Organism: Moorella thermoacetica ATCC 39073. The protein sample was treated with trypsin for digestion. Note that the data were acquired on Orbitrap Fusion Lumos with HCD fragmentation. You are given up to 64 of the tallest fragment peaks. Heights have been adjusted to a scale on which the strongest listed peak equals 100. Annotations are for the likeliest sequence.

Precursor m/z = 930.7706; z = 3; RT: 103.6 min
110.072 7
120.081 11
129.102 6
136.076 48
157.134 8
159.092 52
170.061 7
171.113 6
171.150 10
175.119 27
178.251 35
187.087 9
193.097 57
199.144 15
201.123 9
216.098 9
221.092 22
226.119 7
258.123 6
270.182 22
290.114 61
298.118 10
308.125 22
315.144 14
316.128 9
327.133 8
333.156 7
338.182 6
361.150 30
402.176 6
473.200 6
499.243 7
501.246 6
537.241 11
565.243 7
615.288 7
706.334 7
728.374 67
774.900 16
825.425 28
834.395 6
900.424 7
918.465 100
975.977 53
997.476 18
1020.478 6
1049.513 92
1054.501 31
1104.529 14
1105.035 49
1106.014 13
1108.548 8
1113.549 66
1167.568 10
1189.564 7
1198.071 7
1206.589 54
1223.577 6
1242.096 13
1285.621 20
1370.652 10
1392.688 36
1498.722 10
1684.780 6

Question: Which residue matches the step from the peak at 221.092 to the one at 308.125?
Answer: The separation is 87.033, consistent with serine (S) at residue mass 87.032.

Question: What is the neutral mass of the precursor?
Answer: 2789.290 Da [(m/z − 1.00728) × 3].

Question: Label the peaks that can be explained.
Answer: 175.119 y_1; 338.182 y_2; 501.246 y_3; 615.288 y_4; 728.374 y_5; 900.424 y_7; 997.476 y_8; 499.243 y_8^2; 1054.501 y_9; 1167.568 y_10; 1392.688 y_12; 774.900 y_13^2; 825.425 y_14^2; 918.465 y_15^2; 975.977 y_16^2; 1049.513 y_17^2; 1113.549 y_18^2; 1206.589 y_19^2; 1242.096 y_20^2; 1285.621 y_21^2; 221.092 b_2; 308.125 b_3; 565.243 b_5; 1104.529 y_18-H2O^2; 1105.035 y_18-NH3^2; 1198.071 y_19-NH3^2; 290.114 b_3-H2O; 361.150 b_4-H2O; 193.097 a_2; 171.113 int. LG; 226.119 int. PQ; 258.123 int. AW; 315.144 int. WQ; 327.133 int. YY; 120.081 imm(F); 136.076 imm(Y); 159.092 imm(W)

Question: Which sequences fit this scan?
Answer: GYSAWQFDWTRPQLGPGDLNYYR
P(correct): 99%

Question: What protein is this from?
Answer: Beta-mannanase-like protein (Moth_2139, Q2RGK8), residues 130 to 152 (shared; other genes: 2).